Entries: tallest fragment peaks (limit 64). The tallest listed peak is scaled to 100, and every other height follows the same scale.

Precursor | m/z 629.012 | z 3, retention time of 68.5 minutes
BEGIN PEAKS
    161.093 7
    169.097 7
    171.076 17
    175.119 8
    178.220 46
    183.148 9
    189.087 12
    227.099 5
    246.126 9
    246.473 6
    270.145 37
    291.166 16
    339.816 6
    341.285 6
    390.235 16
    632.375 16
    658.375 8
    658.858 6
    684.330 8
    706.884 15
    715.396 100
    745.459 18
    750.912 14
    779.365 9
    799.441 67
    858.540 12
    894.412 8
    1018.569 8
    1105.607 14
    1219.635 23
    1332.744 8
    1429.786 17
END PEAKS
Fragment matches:
y(12)(2+)	715.396
y(14)(2+)	799.441
b(3)-H2O	270.145
y(10)	1219.635
y(6)	745.459
b(2)-H2O	171.076
y(12)	1429.786
y(4)	390.235
y(3)	291.166
y(5)	632.375
y(12)-NH3(2+)	706.884
y(13)(2+)	750.912
y(9)	1105.607
y(7)	858.540
b(2)	189.087
y(8)	1018.569
y(11)	1332.744
internal-PA	169.097
a(2)	161.093
Leading candidate: TSVPAPLNSC[+57.0215]LLK[+114.0429]VGSK (confidence 99%)
Mods: carbamidomethylation on C10 and a diglycine remnant of ubiquitin on K13 | Formula: C81H141N23O26S | Calculated monoisotopic mass: 1884.0139 Da | Cleavages seen: 13 of 16 | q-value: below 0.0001 | Protein match: General transcription factor 3C polypeptide 4 (GTF3C4, Q9UKN8) | Residues: 107-123 | Neutral mass: 1884.014 Da | Order taken from the database: T1-S2, G15-K17

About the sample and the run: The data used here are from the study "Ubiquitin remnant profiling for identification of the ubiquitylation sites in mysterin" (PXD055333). Species: Homo sapiens. The sample was digested using trypsin. The measurements used Orbitrap Fusion Lumos as the mass spectrometer and HCD for fragmentation.